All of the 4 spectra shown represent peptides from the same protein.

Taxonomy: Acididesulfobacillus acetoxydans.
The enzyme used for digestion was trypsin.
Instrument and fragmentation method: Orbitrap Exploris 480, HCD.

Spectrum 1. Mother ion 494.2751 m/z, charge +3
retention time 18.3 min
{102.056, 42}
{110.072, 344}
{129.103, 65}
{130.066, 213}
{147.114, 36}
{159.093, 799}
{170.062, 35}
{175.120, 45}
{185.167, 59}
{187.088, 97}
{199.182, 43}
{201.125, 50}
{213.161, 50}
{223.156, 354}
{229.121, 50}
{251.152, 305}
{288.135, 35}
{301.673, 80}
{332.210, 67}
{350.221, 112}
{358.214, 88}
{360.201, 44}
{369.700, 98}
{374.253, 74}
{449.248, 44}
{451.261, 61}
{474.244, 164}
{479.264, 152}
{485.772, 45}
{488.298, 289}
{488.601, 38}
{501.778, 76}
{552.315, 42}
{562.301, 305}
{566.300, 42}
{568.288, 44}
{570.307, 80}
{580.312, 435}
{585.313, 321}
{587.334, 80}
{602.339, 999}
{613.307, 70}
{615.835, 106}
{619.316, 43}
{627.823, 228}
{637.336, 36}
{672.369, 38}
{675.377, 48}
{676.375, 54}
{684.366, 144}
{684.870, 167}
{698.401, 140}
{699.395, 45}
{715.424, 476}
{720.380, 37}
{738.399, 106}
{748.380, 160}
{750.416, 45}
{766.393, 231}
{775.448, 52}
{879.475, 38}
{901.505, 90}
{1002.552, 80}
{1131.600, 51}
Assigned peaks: 147.114 = y1 +K, 374.253 = y3 +AR, 488.298 = y4 +N, 602.339 = y5 +N, 301.673 = y5++, 715.424 = y6 +L, 358.214 = y6++, 901.505 = y7 +W, 451.261 = y7++, 1002.552 = y8 +T, 501.778 = y8++, 1131.600 = y9 +E, 566.300 = y9++, 615.835 = y10++ +V, 672.369 = y11++ +I, 251.152 = b2 +HI, 350.221 = b3 +V, 479.264 = b4 +E, 580.312 = b5 +T, 766.393 = b6 +W, 879.475 = b7 +L, 129.103 = y1-H2O, 585.313 = y5-NH3, 698.401 = y6-NH3, 332.210 = b3-H2O, 562.301 = b5-H2O, 748.380 = b6-H2O, 223.156 = a2, 552.315 = a5, 738.399 = a6, 488.601 = precursor-NH3+++, 185.167 = internal-IV-CO, 201.125 = internal-VE-CO, 213.161 = internal-IV, 229.121 = internal-VE, 288.135 = internal-TW, 102.056 = imm E, 110.072 = imm H, 159.093 = imm W
Candidates, best first:
1) HIVETWLNNARK (prob. 0.99)

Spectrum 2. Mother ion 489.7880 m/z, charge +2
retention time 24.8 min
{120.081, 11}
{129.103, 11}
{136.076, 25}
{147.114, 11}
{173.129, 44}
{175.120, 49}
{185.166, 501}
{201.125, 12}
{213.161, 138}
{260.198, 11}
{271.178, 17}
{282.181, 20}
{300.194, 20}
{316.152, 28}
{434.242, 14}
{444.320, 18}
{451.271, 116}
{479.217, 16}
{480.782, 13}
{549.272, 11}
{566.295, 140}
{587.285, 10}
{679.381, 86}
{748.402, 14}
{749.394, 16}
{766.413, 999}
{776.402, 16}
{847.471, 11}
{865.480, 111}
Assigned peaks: 175.120 = y1 +R, 451.271 = y3 +YI, 566.295 = y4 +D, 679.381 = y5 +I, 766.413 = y6 +S, 865.480 = y7 +V, 213.161 = b2 +LV, 300.194 = b3 +S, 271.178 = y2-NH3, 434.242 = y3-NH3, 549.272 = y4-NH3, 748.402 = y6-H2O, 749.394 = y6-NH3, 847.471 = y7-H2O, 282.181 = b3-H2O, 185.166 = a2, 480.782 = precursor-H2O++, 173.129 = internal-SI-CO, 201.125 = internal-SI, 316.152 = internal-SID, 479.217 = internal-SIDY, 136.076 = imm Y
Candidates, best first:
1) LVSIDYIR (prob. 0.99)

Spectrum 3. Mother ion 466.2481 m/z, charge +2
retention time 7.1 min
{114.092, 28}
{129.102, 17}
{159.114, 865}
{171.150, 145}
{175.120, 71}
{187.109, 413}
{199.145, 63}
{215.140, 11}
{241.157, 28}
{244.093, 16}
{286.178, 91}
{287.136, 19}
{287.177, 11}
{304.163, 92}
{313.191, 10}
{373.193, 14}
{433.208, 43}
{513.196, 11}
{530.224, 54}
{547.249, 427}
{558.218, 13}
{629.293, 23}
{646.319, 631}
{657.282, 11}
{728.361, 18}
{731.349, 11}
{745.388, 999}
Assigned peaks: 175.120 = y1 +R, 304.163 = y2 +E, 433.208 = y3 +E, 547.249 = y4 +N, 646.319 = y5 +V, 745.388 = y6 +V, 187.109 = b2 +SV, 286.178 = b3 +V, 287.136 = y2-NH3, 530.224 = y4-NH3, 629.293 = y5-NH3, 728.361 = y6-NH3, 159.114 = a2, 171.150 = internal-VV-CO, 199.145 = internal-VV, 244.093 = internal-NE, 313.191 = internal-VVN
Candidates, best first:
1) SVVVNEER (prob. 0.99)

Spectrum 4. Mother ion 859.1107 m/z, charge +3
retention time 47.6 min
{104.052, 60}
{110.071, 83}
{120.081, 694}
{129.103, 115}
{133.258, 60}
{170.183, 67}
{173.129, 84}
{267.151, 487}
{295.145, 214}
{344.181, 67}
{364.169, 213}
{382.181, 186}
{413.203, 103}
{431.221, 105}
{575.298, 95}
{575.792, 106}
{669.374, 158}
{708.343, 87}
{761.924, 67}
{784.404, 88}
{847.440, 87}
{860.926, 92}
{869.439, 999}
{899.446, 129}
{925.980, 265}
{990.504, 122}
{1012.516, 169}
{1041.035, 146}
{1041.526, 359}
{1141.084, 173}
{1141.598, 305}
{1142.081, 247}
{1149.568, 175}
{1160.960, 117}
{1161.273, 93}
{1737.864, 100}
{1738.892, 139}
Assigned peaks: 669.374 = y5, 784.404 = y6 +D, 1012.516 = y8 +ID, 1149.568 = y9 +H, 575.298 = y9++, 1737.864 = y14, 869.439 = y14++, 925.980 = y15++ +I, 990.504 = y16++ +E, 1041.035 = y17++ +T, 1141.084 = y19++ +SL, 295.145 = b2 +FF, 382.181 = b3 +S, 860.926 = y14-NH3++, 364.169 = b3-H2O, 267.151 = a2, 344.181 = internal-LTE, 110.071 = imm H, 120.081 = imm F
Candidates, best first:
1) FFSLTEIPFTDKHIDDFIFSR (prob. 0.99)

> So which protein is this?
Sulfite reductase (NADPH) (DEACI_0669, A0A8S0X3E4).

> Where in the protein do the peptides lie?
LVSIDYIR (57-64), SVVVNEER (222-229), HIVETWLNNARK (294-305), FFSLTEIPFTDKHIDDFIFSR (321-341).

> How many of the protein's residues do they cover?
Coverage 14% (49/352 residues).